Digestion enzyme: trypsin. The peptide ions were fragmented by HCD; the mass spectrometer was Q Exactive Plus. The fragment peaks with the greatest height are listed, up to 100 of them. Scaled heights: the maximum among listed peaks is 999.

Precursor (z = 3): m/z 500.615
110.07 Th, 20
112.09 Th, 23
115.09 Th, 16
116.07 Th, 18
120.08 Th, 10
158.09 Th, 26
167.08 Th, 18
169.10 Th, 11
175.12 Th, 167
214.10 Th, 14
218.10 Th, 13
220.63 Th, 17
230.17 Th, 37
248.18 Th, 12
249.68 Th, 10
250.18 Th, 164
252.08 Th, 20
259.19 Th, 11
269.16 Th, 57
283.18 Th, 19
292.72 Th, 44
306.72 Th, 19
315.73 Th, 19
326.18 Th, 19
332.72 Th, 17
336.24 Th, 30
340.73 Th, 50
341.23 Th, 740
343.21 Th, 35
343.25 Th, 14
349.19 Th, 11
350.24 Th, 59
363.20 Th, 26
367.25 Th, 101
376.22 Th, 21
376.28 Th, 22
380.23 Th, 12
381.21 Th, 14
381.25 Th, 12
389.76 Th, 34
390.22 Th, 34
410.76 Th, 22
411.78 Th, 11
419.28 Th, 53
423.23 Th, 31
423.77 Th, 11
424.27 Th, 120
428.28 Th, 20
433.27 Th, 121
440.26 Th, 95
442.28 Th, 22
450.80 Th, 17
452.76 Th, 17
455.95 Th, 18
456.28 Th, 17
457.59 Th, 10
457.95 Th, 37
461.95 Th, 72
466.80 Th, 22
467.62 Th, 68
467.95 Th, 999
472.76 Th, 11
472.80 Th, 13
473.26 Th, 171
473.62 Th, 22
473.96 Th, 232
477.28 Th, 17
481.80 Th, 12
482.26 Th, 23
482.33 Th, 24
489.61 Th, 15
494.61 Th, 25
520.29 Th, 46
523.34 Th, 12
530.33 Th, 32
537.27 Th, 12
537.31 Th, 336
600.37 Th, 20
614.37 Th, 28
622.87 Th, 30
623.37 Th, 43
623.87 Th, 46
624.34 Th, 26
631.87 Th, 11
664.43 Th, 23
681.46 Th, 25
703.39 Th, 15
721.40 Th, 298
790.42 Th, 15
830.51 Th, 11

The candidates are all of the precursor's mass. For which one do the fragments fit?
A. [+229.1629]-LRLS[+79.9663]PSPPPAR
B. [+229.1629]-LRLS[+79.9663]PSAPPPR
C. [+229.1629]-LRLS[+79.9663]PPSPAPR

[+229.1629]-LRLS[+79.9663]PSPPPAR, listed as A.

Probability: 0.99
Peak annotations: 112.09 -> imm(R-NH3), 158.09 -> y1-NH3, 169.10 -> internal PA, 175.12 -> y1, 220.63 -> y4^2, 230.17 -> tag ion, 250.18 -> b2^2, 269.16 -> y5^2, 306.72 -> b3^2, 326.18 -> y3-NH3, 341.23 -> b4-H3PO4^2, 343.21 -> y3, 343.25 -> b1, 363.20 -> internal PPPA, 389.76 -> b5-H3PO4^2, 390.22 -> b4^2, 423.23 -> y4-NH3, 433.27 -> b6-H3PO4^2, 440.26 -> y4, 467.95 -> parent-H3PO4^3, 473.26 -> b6-H2O^2, 481.80 -> b7-H3PO4^2, 482.26 -> b6^2, 482.33 -> b2-NH3, 494.61 -> parent-H2O^3, 520.29 -> y5-NH3, 530.33 -> b8-H3PO4^2, 537.31 -> y5, 614.37 -> b10-H3PO4^2, 624.34 -> y6, 681.46 -> b4-H3PO4, 703.39 -> y7-H2O, 721.40 -> y7, 790.42 -> y8-H3PO4